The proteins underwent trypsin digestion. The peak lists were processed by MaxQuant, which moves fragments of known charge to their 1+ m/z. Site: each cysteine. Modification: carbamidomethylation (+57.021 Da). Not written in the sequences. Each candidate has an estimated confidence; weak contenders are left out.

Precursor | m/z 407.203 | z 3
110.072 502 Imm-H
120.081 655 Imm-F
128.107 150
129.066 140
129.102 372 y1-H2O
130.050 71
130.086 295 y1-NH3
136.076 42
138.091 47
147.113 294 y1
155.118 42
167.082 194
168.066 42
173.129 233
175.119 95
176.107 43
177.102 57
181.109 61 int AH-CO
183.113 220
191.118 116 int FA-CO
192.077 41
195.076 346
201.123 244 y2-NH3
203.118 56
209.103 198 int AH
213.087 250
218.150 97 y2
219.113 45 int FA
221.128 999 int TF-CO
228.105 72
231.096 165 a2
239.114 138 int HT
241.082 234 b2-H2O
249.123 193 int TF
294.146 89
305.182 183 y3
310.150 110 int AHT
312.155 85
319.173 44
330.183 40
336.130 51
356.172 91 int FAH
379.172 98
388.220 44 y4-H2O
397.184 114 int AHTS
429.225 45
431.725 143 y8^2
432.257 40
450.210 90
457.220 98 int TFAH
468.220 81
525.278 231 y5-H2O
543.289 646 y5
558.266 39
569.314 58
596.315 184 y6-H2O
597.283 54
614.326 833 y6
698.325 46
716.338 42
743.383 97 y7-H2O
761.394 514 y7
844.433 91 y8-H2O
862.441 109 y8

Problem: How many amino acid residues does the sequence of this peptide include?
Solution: The peptide has 11 residues.

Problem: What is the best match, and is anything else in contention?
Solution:
  EEVTFAHTSAK, probability 99%

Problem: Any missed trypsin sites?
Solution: Missed cleavages: none.

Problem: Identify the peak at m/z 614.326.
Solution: Peak at m/z 614.326, assigned y6: the last 6 residues (AHTSAK), charge 1+.

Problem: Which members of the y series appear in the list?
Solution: y1, y2, y3, y5, y6, y7 and y8.

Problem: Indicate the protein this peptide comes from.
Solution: Protein disulfide-isomerase (LOC118272081, A0A9R0D8G2, Spodoptera frugiperda), residues 177 to 187 (other genes whose proteins hold it: 1).